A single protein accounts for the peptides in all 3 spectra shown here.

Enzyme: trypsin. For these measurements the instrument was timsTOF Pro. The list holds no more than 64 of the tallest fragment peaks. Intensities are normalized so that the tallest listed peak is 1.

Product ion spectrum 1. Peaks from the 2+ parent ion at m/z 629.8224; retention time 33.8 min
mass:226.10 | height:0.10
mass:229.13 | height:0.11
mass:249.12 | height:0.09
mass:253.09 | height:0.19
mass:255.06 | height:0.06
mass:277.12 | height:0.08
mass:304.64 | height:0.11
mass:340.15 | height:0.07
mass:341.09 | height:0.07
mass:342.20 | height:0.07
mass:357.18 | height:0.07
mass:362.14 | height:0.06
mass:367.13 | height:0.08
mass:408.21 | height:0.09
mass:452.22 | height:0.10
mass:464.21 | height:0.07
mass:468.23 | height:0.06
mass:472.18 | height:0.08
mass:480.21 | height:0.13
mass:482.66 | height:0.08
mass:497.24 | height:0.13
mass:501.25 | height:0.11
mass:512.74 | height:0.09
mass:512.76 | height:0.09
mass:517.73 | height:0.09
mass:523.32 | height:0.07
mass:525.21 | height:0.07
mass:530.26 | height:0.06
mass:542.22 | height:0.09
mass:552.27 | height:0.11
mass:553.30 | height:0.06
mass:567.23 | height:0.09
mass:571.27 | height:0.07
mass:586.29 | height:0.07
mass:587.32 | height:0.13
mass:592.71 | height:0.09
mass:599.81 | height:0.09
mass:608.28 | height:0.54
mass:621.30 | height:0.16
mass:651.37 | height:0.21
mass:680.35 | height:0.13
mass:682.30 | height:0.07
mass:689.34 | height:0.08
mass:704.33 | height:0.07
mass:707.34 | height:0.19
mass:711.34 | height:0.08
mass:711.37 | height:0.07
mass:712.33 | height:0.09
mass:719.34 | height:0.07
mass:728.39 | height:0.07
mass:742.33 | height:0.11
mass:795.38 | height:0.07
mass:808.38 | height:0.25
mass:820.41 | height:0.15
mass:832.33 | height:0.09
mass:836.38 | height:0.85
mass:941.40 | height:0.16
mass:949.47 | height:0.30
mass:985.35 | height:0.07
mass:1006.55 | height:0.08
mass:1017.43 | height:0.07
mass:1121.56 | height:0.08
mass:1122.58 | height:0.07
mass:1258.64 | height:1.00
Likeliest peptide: HDNLQVELYK
Estimated probability: 99%
Assigned peaks: b2 = 253.09, b5(2+) = 304.64, int VEL = 342.20, b3 = 367.13, a4 = 452.22, b4 = 480.21, b5 = 608.28, precursor-NH3(2+) = 621.30, y5 = 651.37, b6-H2O = 689.34, b6 = 707.34, b7 = 836.38, b8 = 949.47, y8 = 1006.55, precursor = 1258.64

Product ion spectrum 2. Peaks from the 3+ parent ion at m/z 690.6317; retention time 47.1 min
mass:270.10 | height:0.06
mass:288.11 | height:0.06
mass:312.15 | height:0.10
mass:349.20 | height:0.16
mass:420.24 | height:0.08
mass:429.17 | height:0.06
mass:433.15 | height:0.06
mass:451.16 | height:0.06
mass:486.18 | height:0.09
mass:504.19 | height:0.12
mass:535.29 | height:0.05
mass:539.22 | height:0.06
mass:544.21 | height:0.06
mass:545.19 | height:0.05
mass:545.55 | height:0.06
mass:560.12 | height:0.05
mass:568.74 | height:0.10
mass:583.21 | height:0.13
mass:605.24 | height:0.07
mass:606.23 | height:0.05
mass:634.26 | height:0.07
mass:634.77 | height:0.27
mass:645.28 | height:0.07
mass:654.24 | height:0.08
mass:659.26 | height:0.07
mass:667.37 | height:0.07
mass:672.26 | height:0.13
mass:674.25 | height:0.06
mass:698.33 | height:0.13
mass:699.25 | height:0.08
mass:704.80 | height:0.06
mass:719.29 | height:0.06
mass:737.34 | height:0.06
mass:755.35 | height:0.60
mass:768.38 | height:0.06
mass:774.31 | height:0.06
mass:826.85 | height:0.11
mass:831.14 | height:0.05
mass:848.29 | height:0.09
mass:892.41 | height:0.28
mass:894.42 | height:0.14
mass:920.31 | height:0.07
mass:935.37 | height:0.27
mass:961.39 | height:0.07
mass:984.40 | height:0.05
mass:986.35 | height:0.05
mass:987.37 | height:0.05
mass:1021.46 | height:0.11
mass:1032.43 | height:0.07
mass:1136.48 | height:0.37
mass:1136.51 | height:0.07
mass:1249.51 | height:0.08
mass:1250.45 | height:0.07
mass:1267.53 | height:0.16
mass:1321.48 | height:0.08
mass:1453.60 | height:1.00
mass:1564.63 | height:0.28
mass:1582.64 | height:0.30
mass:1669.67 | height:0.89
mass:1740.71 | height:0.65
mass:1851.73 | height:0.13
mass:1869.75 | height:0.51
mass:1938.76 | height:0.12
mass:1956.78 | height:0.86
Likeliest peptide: LSEASEWMDEHGYDATTK
Estimated probability: 99%
Assigned peaks: b3-H2O = 312.15, y3 = 349.20, y4 = 420.24, int WMD = 433.15, y10(2+) = 568.74, y11(2+) = 634.26, y6 = 698.33, y7-H2O = 737.34, y7 = 755.35, y8 = 892.41, y16(2+) = 935.37, y9 = 1021.46, y10 = 1136.48, y11-H2O = 1249.51, y11 = 1267.53, y12 = 1453.60, y13-H2O = 1564.63, y13 = 1582.64, y14 = 1669.67, y15 = 1740.71, y16-H2O = 1851.73, y16 = 1869.75, y17-H2O = 1938.76, y17 = 1956.78

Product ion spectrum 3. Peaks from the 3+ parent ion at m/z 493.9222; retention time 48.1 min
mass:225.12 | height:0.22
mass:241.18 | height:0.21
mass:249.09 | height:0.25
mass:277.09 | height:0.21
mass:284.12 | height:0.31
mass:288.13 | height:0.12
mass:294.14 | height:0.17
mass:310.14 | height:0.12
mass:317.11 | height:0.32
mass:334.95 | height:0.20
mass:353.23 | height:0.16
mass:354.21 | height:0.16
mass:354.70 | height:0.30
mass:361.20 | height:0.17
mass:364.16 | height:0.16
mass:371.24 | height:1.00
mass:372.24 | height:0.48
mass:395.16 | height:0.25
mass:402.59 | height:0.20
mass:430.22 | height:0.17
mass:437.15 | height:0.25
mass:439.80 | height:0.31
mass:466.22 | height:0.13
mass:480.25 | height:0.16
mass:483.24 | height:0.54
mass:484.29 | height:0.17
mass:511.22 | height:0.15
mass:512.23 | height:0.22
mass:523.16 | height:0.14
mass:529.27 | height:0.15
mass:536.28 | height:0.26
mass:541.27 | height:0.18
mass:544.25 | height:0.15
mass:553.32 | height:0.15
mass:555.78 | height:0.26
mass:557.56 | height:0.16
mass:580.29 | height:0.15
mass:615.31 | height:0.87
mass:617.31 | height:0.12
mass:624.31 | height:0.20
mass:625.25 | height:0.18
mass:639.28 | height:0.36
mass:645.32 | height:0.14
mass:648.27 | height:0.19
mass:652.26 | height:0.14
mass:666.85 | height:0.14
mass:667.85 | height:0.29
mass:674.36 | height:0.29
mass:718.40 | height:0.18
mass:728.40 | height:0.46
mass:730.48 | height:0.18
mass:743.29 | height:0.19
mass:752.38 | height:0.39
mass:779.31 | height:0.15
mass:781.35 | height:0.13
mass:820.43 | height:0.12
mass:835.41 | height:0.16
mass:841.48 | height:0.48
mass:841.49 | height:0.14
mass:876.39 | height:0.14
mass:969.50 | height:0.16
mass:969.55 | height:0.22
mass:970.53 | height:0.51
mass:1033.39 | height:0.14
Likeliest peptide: FPEHQLLEDPVR
Estimated probability: 99%
Assigned peaks: y3-H2O = 353.23, y3-NH3 = 354.21, int PEH = 364.16, y3 = 371.24, a4 = 483.24, b4 = 511.22, y5 = 615.31, b5 = 639.28, y11(2+) = 666.85, y6 = 728.40, b6 = 752.38, y7 = 841.48, y8 = 969.55

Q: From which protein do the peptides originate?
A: Hypoxia up-regulated protein 1 (hyou1, A0A8D0CW97, Sander lucioperca).

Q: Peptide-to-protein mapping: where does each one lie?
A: HDNLQVELYK (100-109), FPEHQLLEDPVR (112-123), LSEASEWMDEHGYDATTK (754-771).

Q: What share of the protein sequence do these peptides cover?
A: 40 of 974 residues; coverage 4%.